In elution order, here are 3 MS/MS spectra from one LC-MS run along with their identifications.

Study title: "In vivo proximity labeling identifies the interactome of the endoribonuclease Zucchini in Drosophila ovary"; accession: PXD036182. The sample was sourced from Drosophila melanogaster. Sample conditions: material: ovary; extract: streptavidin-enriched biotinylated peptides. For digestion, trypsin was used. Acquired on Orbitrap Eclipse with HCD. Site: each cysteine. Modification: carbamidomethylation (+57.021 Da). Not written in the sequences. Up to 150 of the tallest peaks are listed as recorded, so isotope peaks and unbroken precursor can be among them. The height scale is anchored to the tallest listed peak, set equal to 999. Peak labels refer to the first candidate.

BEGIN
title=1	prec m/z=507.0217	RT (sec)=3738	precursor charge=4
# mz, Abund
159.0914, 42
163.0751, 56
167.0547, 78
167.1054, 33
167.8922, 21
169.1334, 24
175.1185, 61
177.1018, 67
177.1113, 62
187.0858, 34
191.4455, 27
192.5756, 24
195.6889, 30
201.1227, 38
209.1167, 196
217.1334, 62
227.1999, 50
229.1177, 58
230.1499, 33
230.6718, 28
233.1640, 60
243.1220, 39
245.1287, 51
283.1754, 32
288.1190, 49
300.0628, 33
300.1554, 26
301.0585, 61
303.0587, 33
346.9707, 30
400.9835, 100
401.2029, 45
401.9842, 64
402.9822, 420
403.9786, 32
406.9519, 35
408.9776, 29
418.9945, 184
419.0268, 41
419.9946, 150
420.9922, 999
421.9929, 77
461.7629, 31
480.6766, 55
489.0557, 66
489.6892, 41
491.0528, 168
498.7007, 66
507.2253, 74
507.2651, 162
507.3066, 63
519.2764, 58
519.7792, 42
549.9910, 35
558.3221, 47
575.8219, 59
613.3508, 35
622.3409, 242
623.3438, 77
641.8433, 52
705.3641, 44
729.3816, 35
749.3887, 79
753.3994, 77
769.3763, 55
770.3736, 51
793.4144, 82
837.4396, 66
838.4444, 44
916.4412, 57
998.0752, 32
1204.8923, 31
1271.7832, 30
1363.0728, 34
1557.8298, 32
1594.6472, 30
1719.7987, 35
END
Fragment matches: 175.1185 is y1, 622.3409 is y5, 461.7629 is y8^2, 519.2764 is y9^2, 575.8219 is y10^2, 288.1190 is b3, 401.2029 is b4, 613.3508 is b6, 519.7792 is y9^2 isotope, 623.3438 is y5 isotope
Assignment: TADLVLMMLDATKPNVHR (confidence 90%)
Mods: none
Elemental formula: C87H149N25O26S2
Precursor mass error: +1.5 ppm
Share of listed intensity explained: 12%
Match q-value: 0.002
Protein: AT06125p (Dmel\CG6195, Q9VDV2)
Order taken from the database: T1-D3, V5-L6, A11-K13, P14-H17

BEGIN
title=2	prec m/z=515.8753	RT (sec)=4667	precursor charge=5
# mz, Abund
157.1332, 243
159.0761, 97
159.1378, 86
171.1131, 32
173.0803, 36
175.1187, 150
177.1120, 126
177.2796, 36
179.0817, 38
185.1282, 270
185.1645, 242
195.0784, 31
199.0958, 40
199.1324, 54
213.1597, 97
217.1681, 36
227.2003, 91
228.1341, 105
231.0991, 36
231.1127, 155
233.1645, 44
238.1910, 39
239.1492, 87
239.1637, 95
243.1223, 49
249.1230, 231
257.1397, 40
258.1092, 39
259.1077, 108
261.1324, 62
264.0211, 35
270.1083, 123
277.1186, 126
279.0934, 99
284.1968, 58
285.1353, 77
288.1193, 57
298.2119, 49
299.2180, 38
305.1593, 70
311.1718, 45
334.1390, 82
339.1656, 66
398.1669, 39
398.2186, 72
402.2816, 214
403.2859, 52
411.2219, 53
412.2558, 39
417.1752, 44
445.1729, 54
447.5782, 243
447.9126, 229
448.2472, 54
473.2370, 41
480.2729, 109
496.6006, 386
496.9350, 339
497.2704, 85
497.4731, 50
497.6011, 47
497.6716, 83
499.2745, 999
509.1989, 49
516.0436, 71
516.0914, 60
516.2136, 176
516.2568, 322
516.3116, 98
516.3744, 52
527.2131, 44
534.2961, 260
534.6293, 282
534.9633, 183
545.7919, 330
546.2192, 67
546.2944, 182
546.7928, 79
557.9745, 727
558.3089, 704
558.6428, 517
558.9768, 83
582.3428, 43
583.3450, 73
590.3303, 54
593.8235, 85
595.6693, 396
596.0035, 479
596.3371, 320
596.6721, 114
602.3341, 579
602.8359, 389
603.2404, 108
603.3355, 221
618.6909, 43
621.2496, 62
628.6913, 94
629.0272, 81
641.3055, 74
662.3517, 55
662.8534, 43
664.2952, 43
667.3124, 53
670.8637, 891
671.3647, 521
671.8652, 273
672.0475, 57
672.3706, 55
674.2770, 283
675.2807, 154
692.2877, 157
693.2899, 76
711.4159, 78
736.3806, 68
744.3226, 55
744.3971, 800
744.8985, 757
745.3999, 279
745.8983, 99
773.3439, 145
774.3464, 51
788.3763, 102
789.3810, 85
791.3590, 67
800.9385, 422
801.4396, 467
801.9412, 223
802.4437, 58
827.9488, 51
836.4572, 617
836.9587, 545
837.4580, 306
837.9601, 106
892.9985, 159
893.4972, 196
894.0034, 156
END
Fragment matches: 175.1187 is y1, 402.2816 is y3, 480.2729 is y8^2, 545.7919 is y9^2, 602.3341 is y10^2, 670.8637 is y11^2, 447.5782 is y11^3, 744.3971 is y12^2, 496.6006 is y12^3, 800.9385 is y13^2, 534.2961 is y13^3, 836.4572 is y14^2, 557.9745 is y14^3, 892.9985 is y15^2, 595.6693 is y15^3, 628.6913 is y16^3, 159.0761 is b2, 288.1193 is b3, 621.2496 is b6, 692.2877 is b7, 791.3590 is b8, 593.8235 is y10-NH3^2, 662.3517 is y11-NH3^2, 827.9488 is y14-NH3^2, 270.1083 is b3-H2O, 417.1752 is b4-H2O, 546.2192 is b5-H2O, 603.2404 is b6-H2O, 674.2770 is b7-H2O, 773.3439 is b8-H2O, 664.2952 is a7, 157.1332 is IA-CO internal, 171.1131 is AV internal, 185.1282 is IA internal, 185.1645 is VI-CO internal, 213.1597 is VI internal, 228.1341 is GAV internal, 231.0991 is TE internal, 249.1230 is EF-CO internal, 257.1397 is FH-CO internal, 258.1092 is EGA internal, 259.1077 is EF-H2O internal, 277.1186 is EF internal, 284.1968 is AVI internal, 285.1353 is FH internal, 298.2119 is IAL internal, 334.1390 is FEG internal, 398.2186 is LFH internal, 403.2859 is y3 isotope, 447.9126 is y11^3 isotope, 448.2472 is y11^3 2nd isotope, 496.9350 is y12^3 isotope, 497.2704 is y12^3 2nd isotope, 497.6011 is y12^3 3rd isotope, 534.6293 is y13^3 isotope, 534.9633 is y13^3 2nd isotope, 546.2944 is y9^2 isotope, 546.7928 is y9^2 2nd isotope, 558.3089 is y14^3 isotope, 558.6428 is y14^3 2nd isotope, 558.9768 is y14^3 3rd isotope, 596.0035 is y15^3 isotope, 596.3371 is y15^3 2nd isotope, 596.6721 is y15^3 3rd isotope, 602.8359 is y10^2 isotope, 603.3355 is y10^2 2nd isotope, 629.0272 is y16^3 isotope, 662.8534 is y11-NH3^2 isotope, 671.3647 is y11^2 isotope, 671.8652 is y11^2 2nd isotope, 672.3706 is y11^2 3rd isotope, 675.2807 is b7-H2O isotope, 693.2899 is b7 isotope, 744.8985 is y12^2 isotope, 745.3999 is y12^2 2nd isotope, 745.8983 is y12^2 3rd isotope, 774.3464 is b8-H2O isotope, 801.4396 is y13^2 isotope, 801.9412 is y13^2 2nd isotope, 802.4437 is y13^2 3rd isotope, 836.9587 is y14^2 isotope, 837.4580 is y14^2 2nd isotope, 837.9601 is y14^2 3rd isotope, 893.4972 is y15^2 isotope, 894.0034 is y15^2 2nd isotope
Assignment: GTEFEGAVIALFHLMATRNDKVR (confidence 99%)
Mods: none
Elemental formula: C114H183N33O33S
Precursor mass error: +0.9 ppm
Share of listed intensity explained: 81%
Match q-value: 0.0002
Order taken from the database: G1-T2, F4-G6, A16-D20, K21-V22

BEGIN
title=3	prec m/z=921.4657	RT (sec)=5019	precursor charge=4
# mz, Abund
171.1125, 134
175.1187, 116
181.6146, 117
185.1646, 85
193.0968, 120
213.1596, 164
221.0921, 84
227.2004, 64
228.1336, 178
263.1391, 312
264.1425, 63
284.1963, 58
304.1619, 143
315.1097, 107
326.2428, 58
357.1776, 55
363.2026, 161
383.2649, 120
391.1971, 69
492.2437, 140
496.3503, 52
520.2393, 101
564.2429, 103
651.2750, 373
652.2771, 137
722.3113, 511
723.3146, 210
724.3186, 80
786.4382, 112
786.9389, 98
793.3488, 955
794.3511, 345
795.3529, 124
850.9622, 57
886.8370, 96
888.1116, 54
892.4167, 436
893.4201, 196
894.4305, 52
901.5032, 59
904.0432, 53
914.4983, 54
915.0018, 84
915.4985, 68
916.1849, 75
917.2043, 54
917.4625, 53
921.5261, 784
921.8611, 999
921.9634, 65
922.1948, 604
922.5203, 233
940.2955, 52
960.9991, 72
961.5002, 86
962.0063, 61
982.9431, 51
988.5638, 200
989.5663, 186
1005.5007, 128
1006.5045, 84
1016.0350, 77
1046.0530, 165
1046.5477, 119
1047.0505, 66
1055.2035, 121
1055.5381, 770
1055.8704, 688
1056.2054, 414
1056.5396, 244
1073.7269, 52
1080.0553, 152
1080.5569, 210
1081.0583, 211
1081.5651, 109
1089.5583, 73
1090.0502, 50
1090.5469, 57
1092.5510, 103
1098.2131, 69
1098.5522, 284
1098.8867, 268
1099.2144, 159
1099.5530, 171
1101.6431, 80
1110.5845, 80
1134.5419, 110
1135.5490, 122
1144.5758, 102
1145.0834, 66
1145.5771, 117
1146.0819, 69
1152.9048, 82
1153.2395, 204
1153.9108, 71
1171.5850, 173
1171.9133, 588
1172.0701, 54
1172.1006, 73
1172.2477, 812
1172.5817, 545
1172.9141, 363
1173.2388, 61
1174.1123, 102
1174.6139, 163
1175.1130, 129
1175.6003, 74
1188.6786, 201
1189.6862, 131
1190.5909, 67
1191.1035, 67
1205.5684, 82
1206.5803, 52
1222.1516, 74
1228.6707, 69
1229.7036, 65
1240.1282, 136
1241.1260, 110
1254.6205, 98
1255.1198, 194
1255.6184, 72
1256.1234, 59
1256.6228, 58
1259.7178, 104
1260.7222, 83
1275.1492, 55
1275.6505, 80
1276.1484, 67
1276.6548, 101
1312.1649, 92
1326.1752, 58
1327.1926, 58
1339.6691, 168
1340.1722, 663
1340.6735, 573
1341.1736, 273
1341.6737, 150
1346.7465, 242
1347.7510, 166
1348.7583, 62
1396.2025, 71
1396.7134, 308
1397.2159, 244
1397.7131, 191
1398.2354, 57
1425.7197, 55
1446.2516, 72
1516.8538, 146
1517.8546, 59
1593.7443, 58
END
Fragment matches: 175.1187 is y1, 304.1619 is y2, 564.2429 is y4, 651.2750 is y5, 722.3113 is y6, 793.3488 is y7, 892.4167 is y8, 1005.5007 is y9, 1134.5419 is y10, 1055.2035 is y28^3, 1098.2131 is y29^3, 1171.5850 is y31^3, 171.1125 is b2, 228.1336 is b3, 391.1971 is b4, 520.2393 is b5, 915.0018 is b17^2, 1046.0530 is b19^2, 1174.1123 is b21^2, 1275.1492 is b23^2, 1339.6691 is b24^2, 1396.2025 is b25^2, 363.2026 is a4, 492.2437 is a5, 917.2043 is precursor-NH3^4, 284.1963 is LVA internal, 652.2771 is y5 isotope, 723.3146 is y6 isotope, 724.3186 is y6 2nd isotope, 794.3511 is y7 isotope, 795.3529 is y7 2nd isotope, 893.4201 is y8 isotope, 894.4305 is y8 2nd isotope, 915.4985 is b17^2 isotope, 917.4625 is precursor-NH3^4 isotope, 1006.5045 is y9 isotope, 1046.5477 is b19^2 isotope, 1047.0505 is b19^2 2nd isotope, 1135.5490 is y10 isotope, 1171.9133 is y31^3 isotope, 1172.2477 is y31^3 2nd isotope, 1172.5817 is y31^3 3rd isotope, 1174.6139 is b21^2 isotope, 1175.1130 is b21^2 2nd isotope, 1275.6505 is b23^2 isotope, 1276.1484 is b23^2 2nd isotope, 1276.6548 is b23^2 3rd isotope
Assignment: GLGYEPTVMVRSIVLRGFDQQMAELVAASMEER (confidence 99%)
Mods: none
Elemental formula: C159H260N44O50S3
Precursor mass error: +0.5 ppm
Share of listed intensity explained: 35%
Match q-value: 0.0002
Protein: Thioredoxin reductase 1, mitochondrial (Trxr1, P91938)
Order taken from the database: G1-L2, P6-G17, F18-D19, M22-A23, M30-E31
Likely also present: VLLGLSASIGQLTESLIK [z=2] - 213.1596 is b2, 326.2428 is b3, 383.2649 is b4, 496.3503 is b5, 988.5638 is y9, 1101.6431 is y10, 1188.6786 is y11, 1259.7178 is y12, 1346.7465 is y13, 1516.8538 is y15